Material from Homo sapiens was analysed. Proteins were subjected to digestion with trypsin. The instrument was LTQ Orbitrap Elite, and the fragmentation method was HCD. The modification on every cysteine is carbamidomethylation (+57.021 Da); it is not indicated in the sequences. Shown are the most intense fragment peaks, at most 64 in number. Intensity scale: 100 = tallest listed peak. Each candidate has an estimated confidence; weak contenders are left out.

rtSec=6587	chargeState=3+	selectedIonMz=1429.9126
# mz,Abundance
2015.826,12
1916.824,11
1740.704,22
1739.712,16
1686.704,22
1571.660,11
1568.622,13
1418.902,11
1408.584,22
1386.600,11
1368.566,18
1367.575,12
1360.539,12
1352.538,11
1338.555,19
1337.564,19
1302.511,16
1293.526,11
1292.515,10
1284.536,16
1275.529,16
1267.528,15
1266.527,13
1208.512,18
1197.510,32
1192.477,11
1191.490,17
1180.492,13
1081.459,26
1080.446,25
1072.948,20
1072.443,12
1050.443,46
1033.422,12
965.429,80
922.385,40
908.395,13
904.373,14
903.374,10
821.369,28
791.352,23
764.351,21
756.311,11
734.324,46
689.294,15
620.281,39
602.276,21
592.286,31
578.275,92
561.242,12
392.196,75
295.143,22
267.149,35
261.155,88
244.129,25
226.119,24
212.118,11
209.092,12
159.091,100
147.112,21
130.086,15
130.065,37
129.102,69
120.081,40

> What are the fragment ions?
m/z 147.112: y1
m/z 261.155: y2
m/z 392.196: y3
m/z 578.275: y4
m/z 764.351: y5
m/z 821.369: y6
m/z 908.395: y7
m/z 965.429: y8
m/z 1080.446: y9
m/z 1208.512: y10
m/z 1337.564: y11
m/z 1408.584: y12
m/z 1568.622: y13
m/z 1072.443: y18²⁺
m/z 295.143: b2
m/z 620.281: b5
m/z 734.324: b6
m/z 791.352: b7
m/z 922.385: b8
m/z 1050.443: b9
m/z 1197.510: b10
m/z 1284.536: b11
m/z 1571.660: b13
m/z 1686.704: b14
m/z 1360.539: b23²⁺
m/z 129.102: y1-H2O
m/z 130.086: y1-NH3
m/z 244.129: y2-NH3
m/z 561.242: y4-NH3
m/z 1191.490: y10-NH3
m/z 1292.515: y22-H2O²⁺
m/z 1740.704: y29-NH3²⁺
m/z 602.276: b5-H2O
m/z 904.373: b8-H2O
m/z 1033.422: b9-NH3
m/z 1180.492: b10-NH3
m/z 1266.527: b11-H2O
m/z 1267.528: b11-NH3
m/z 1367.575: b12-H2O
m/z 1368.566: b12-NH3
m/z 267.149: a2
m/z 592.286: a5
m/z 120.081: F immonium
m/z 159.091: W immonium
m/z 1072.948: y18²⁺ 13C
m/z 1081.459: y9 13C

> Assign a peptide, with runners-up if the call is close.
FFTSHNGMQFSTWDNDNDKFEGNCAEQDGSGWWMNK, probability 0.99

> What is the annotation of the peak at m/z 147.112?
The peak at m/z 147.112 is y1: the last residue (K), charge 1+.

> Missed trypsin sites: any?
The chain stayed uncut after K19, which makes 1.

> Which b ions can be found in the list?
b2, b5, b6, b7, b8, b9, b10, b11, b13, b14 and b23.